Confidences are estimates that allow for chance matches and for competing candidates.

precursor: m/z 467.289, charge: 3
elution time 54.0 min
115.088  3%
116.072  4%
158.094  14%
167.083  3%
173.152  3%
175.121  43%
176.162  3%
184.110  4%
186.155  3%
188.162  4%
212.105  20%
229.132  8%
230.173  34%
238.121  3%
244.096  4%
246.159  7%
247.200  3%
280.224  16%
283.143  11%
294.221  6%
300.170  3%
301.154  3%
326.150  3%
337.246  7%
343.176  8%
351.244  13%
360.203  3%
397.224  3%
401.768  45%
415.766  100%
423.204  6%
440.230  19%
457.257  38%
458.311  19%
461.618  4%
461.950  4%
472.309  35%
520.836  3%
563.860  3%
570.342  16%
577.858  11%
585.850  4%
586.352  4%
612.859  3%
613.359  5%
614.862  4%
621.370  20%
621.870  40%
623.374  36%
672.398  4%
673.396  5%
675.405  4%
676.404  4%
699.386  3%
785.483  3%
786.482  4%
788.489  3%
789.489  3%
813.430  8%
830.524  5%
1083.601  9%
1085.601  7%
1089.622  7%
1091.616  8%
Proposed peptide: (tmt)-K(tmt)NEIPNAR
Match confidence: very strong
Chemical formula: C55[13C]8H108N16[15N]2O17
Intensity explained: 57%
Bonds covered: 7 of 7
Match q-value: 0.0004
Order not fixed by the main ion series: none
Annotation:
- y(1)-NH3, 158.094
- y(1), 175.121
- internal-PN-CO, 184.110
- internal-PN, 212.105
- y(4)++, 229.132
- whole tag, 230.173
- internal-NE, 244.096
- y(2), 246.159
- internal-PNA, 283.143
- b(1)++, 294.221
- y(3)-NH3, 343.176
- b(2)++, 351.244
- y(3), 360.203
- b(3)++, 415.766
- y(4)-NH3, 440.230
- y(4), 457.257
- parent-NH3+++, 461.618
- parent-NH3+++ isotope, 461.950
- b(4)++, 472.309
- b(5)++, 520.836
- y(5), 570.342
- b(6)++, 577.858
- y(6), 699.386
- y(7), 813.430
- b(3), 830.524

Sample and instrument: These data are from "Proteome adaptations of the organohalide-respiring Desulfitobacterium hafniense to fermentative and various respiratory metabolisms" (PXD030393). The sample derives from Desulfitobacterium hafniense DCB-2. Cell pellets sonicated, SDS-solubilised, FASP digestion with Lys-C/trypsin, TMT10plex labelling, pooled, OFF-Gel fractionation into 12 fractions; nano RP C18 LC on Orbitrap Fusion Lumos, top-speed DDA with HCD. Proteins were digested with trypsin. The peptide ions were fragmented by HCD; the mass spectrometer was Orbitrap Fusion Lumos.